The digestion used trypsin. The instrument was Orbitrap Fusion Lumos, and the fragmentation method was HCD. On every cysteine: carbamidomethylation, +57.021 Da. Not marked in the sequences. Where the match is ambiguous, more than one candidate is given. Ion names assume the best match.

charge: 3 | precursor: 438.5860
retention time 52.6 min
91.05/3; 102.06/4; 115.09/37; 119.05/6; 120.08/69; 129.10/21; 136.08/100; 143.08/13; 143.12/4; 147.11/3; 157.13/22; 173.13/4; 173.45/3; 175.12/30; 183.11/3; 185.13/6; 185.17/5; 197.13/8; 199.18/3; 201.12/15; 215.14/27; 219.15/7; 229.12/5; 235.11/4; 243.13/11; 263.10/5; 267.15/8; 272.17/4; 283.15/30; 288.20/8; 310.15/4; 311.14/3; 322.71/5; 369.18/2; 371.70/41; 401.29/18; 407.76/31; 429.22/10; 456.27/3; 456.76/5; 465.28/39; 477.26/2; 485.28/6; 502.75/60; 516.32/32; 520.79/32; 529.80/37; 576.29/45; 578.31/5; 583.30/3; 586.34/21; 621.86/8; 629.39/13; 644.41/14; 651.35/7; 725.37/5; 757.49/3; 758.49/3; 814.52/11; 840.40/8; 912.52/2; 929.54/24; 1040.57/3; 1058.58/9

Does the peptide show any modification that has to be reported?
Yes. Present: deamidation on N5.

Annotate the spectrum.
102.06,imm(E)
115.09,a2
143.08,b2
175.12,y1
288.20,y2
322.71,y5++
401.29,y3
407.76,y7++
456.27,y8-H2O++
456.76,y8-NH3++
465.28,y8++
516.32,y4
520.79,y9-H2O++
529.80,y9++
586.34,y10++
621.86,y11++
644.41,y5
757.49,y6
814.52,y7
912.52,y8-NH3
929.54,y8
1040.57,y9-H2O
1058.58,y9

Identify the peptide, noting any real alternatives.
AAIEN[Deamidated]GLKDIIR - 99%

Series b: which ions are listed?
b2.

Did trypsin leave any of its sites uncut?
1 found, after K8.

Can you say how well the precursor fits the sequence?
The mass error is +0.8 ppm, as the calculated m/z is 438.5856.